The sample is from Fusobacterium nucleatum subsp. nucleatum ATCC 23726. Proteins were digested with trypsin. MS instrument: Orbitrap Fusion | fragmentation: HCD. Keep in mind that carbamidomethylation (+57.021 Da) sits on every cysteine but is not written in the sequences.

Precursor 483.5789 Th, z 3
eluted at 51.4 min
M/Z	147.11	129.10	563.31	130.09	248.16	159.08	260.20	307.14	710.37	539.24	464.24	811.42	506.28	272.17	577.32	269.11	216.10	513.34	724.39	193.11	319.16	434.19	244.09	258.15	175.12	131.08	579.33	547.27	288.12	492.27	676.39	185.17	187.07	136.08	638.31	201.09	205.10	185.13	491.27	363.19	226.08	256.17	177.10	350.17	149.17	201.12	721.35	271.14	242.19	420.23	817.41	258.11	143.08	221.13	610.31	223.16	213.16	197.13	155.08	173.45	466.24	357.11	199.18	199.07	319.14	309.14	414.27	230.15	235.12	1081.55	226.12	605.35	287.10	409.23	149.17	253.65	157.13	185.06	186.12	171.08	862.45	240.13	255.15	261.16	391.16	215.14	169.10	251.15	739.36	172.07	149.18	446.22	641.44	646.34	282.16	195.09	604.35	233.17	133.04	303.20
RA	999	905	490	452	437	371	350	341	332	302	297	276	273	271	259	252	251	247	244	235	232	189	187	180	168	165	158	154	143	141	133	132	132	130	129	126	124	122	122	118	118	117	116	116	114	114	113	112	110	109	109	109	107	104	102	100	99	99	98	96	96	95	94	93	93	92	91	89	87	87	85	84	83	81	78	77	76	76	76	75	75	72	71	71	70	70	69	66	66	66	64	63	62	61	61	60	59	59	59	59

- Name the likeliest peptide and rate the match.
  * HMVGGGVTFGPHPR: 99%

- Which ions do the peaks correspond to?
  175.12 is y1 | 272.17 is y2 | 409.23 is y3 | 506.28 is y4 | 253.65 is y4++ | 563.31 is y5 | 282.16 is y5++ | 710.37 is y6 | 811.42 is y7 | 1081.55 is y11 | 269.11 is b2 | 539.24 is b6 | 638.31 is b7 | 739.36 is b8 | 255.15 is y2-NH3 | 350.17 is b3-H2O | 721.35 is b8-H2O | 610.31 is a7 | 172.07 is int(GGG) | 240.13 is int(GVT-H2O) | 258.15 is int(GVT) | 271.14 is int(VGGG)

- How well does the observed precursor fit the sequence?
  The calculated m/z is 483.5787, so the error is +0.4 ppm.

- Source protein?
  Large ribosomal subunit protein uL4 (rplD, Q8RIF6), residues 82 to 95.

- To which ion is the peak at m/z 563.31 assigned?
  m/z 563.31 is due to y5, that is, the last 5 residues (GPHPR), charge 1+.

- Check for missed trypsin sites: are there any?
  Count: 0.